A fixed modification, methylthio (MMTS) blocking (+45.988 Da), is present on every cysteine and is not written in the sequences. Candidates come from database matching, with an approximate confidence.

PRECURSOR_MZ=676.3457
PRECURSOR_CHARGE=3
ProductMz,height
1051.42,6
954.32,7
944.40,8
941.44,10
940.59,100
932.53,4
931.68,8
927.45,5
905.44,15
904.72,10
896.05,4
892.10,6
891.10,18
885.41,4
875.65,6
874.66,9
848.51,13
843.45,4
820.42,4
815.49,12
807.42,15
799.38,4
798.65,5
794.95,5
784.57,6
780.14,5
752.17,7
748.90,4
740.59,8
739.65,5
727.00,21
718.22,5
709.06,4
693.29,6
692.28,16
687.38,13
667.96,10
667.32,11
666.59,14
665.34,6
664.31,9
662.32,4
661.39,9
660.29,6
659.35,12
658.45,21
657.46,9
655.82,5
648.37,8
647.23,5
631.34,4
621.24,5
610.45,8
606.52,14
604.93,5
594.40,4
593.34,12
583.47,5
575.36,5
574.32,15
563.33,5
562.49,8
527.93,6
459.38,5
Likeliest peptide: HQEVVVDFQEQLDQLAK at M+1, probability 90%
Monoisotopic mass: 2025.0167 Da; Explained intensity: 49%; Protein match: Uncharacterized protein (BEMITA_LOCUS10625, A0A9P0AG13); Position in protein: 91-107; Residues whose order the peaks leave open: H1-V5, F8-E10
Fragment annotation: 459.38 y4, 574.32 y5, 593.34 b5, 594.40 b5 iso1, 606.52 b10^2, 610.45 y10^2, 661.39 b11-H2O^2, 667.96 y11^2, 687.38 y6, 692.28 b6, 693.29 b6 iso1, 727.00 b12^2, 784.57 b13^2, 807.42 b7, 815.49 y7, 848.51 b14^2, 905.44 b15^2, 931.68 b16-H2O^2, 940.59 b16^2

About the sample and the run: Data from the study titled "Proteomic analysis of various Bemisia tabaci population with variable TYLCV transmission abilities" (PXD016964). Origin (species): Bemisia tabaci. Sample details: material: whole adult insects; medium: cotton seedlings. Proteins were proteolysed with trypsin. The data come from LTQ Orbitrap Velos. Low-resolution MS/MS; allow 0.5 m/z on fragment masses.